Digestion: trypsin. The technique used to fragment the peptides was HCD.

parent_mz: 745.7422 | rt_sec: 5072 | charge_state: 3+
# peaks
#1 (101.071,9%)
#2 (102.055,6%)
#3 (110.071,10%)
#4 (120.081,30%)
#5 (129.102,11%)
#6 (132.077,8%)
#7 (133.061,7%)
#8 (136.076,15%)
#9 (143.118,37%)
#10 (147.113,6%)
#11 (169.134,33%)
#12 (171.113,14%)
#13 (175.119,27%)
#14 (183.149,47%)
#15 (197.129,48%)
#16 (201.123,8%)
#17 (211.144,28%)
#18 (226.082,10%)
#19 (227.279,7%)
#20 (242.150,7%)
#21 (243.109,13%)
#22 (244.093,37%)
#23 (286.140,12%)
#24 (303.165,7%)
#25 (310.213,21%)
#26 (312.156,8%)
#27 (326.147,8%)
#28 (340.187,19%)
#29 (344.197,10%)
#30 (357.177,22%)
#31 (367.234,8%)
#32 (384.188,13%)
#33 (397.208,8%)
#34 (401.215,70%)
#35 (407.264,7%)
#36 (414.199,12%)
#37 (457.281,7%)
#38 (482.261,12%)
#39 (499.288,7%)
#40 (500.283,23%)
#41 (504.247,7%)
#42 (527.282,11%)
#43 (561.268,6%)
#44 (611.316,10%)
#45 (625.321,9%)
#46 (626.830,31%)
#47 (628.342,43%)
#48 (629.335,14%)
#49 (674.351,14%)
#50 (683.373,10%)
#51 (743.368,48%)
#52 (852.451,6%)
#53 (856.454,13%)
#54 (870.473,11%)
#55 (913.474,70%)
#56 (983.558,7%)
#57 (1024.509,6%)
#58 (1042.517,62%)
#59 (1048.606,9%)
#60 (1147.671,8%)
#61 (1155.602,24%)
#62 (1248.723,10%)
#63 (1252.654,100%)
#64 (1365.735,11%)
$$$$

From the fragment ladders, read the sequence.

The precursor ion (m/z 745.7422, charge 3+) has a neutral mass of 2234.205 Da.

From the C-terminus, the y series, with water plus one proton (19.018) as its origin:
y1 175.119: +156.101 = R
y3 401.215: +226.096 = possibly E + P (order not shown)
y4 500.283: +99.068 = V
y5 628.342: +128.059 = Q
y6 743.368: +115.026 = D
y7 856.454: +113.086 = L/I
y8 913.474: +57.020 = G
y9 1042.517: +129.043 = E
y10 1155.602: +113.085 = L/I
y11 1252.654: +97.052 = P
y12 1365.735: +113.081 = L/I
From the final y ion to the full peptide (MH+): 869.48 = an unresolved gap

Stepping through the b ions from the N-terminus, beginning from a proton (1.007):
b2 171.113: +170.106 = possibly A + V, or G + L/I (order not shown)
b3 286.140: +115.027 = D
b4 414.199: +128.059 = Q
b5 527.282: +113.083 = L/I
b6 674.351: +147.069 = F
b8 870.473: +196.122 = possibly P + V (order not shown)
b9 983.558: +113.085 = L/I

That gives [170.106 Da]DQLF[196.122 Da]LPLEGLDQV[226.096 Da]R; these steps do not settle the rest. I and L are not distinguished.

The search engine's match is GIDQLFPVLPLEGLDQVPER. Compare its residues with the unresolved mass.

GI weighs 170.106, for the gap of 170.106.
PV weighs 196.121, for the gap of 196.122.
PE weighs 226.095, for the gap of 226.096.
The peptide's calculated mass is 2234.195 Da.

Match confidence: near certain
Annotated peaks: 101.071 Imm-Q, 102.055 Imm-E, 120.081 Imm-F, 143.118 a(2), 169.134 int PV-CO, 171.113 b(2), 175.119 y(1), 183.149 int LP-CO, 197.129 int PV, 211.144 int LP, 242.150 int QL, 244.093 int DQ, 286.140 b(3), 310.213 int PVL, 340.187 int PLE, 344.197 int FPV, 357.177 int IDQ, 384.188 y(3)-NH3, 397.208 int PLEG, 401.215 y(3), 407.264 int PVLP, 414.199 b(4), 457.281 int LFPV, 499.288 a(5), 500.283 y(4), 504.247 int DQLF, 527.282 b(5), 611.316 y(5)-NH3, 625.321 int PLEGLD, 626.830 y(11)^2, 628.342 y(5), 674.351 b(6), 683.373 y(12)^2, 743.368 y(6), 856.454 y(7), 870.473 b(8), 913.474 y(8), 983.558 b(9), 1024.509 y(9)-H2O, 1042.517 y(9), 1155.602 y(10), 1252.654 y(11), 1365.735 y(12)